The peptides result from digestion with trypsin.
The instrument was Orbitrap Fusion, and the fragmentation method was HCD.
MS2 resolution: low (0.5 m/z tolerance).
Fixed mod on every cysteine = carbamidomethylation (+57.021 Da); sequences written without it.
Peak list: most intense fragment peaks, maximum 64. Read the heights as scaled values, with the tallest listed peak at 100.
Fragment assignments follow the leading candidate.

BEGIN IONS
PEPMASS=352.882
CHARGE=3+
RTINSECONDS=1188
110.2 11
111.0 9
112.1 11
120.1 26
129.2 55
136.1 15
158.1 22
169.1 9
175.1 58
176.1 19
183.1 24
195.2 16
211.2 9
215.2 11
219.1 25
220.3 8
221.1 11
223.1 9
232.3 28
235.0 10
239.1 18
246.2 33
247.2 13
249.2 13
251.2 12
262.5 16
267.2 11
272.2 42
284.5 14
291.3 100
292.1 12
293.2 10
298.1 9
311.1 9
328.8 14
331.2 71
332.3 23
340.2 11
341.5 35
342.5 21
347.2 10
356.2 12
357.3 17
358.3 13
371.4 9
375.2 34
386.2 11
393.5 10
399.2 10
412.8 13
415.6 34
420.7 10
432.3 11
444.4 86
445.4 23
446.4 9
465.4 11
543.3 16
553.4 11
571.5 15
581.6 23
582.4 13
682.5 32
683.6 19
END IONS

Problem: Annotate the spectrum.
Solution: 175.1 [y1 +R] | 232.3 [y2 +G] | 331.2 [y3 +V] | 444.4 [y4 +L] | 581.6 [y5 +H] | 291.3 [y5(2+)] | 682.5 [y6 +T] | 341.5 [y6(2+)] | 415.6 [y7(2+) +F] | 375.2 [b3 +KVF] | 239.1 [b4(2+) +T] | 357.3 [b3-H2O] | 110.2 [imm H] | 120.1 [imm F] | 445.4 [y4 iso1]

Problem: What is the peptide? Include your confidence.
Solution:
1) KVFTHLVGR: 99%

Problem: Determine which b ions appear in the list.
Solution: b3 and b4.

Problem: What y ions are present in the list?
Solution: y1, y2, y3, y4, y5, y6 and y7.

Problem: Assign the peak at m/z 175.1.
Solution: Assignment for m/z 175.1: y1, i.e. the last residue (R), charge 1+.